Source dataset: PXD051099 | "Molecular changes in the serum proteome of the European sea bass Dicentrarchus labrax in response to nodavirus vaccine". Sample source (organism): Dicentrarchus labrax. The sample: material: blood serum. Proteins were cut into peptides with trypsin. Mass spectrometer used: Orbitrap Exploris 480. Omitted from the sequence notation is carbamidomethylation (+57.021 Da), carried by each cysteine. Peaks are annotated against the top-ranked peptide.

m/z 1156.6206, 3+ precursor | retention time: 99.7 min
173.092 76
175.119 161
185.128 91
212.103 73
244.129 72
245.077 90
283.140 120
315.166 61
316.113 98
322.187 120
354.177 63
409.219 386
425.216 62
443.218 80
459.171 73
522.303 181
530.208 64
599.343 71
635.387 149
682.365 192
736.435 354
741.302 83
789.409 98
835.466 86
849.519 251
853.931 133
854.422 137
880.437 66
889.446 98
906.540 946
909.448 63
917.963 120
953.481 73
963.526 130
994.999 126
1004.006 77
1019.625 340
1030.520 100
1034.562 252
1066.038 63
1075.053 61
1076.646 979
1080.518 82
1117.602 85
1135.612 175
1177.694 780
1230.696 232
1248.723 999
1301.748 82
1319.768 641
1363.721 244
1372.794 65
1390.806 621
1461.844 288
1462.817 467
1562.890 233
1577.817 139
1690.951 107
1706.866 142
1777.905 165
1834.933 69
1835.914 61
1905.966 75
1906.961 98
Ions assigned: 175.119: y1 +R; 322.187: y2 +F; 409.219: y3 +S; 522.303: y4 +L; 635.387: y5 +L; 736.435: y6 +T; 849.519: y7 +I; 906.540: y8 +G; 1019.625: y9 +I; 1076.646: y10 +G; 1177.694: y11 +T; 1248.723: y12 +A; 1319.768: y13 +A; 1390.806: y14 +A; 1461.844: y15 +A; 1562.890: y16 +T; 1690.951: y18 +GA; 185.128: b2 +LA; 599.343: b6; 835.466: b8 +VH; 963.526: b9 +Q; 1034.562: b10 +A; 1135.612: b11 +T; 1363.721: b13 +LD; 682.365: b13(2+); 1577.817: b15 +VD; 789.409: b15(2+); 1706.866: b16 +E; 853.931: b16(2+); 1777.905: b17 +A; 889.446: b17(2+); 1834.933: b18 +G; 917.963: b18(2+); 1905.966: b19 +A; 953.481: b19(2+); 1004.006: b20(2+) +T; 1301.748: y13-H2O; 1372.794: y14-H2O; 1117.602: b11-H2O; 909.448: b18-NH3(2+); 994.999: b20-H2O(2+); 1030.520: b21-H2O(2+); 1066.038: b22-H2O(2+); 173.092: AT internal; 244.129: ATA internal; 245.077: DE internal; 315.166: ATAA internal; 316.113: DEA internal; 459.171: DVDE internal; 1906.961: b19 M+1
Top hit: LAVSEVVHQATLDVDEAGATAAAATGIGITLLSFR
Est. probability: 0.99
Modifications: none
Formula: C152H251N41O51
Theoretical neutral mass: 3466.8308 Da
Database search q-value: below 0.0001
Organism: Dicentrarchus labrax
Observed mass: 3466.840 Da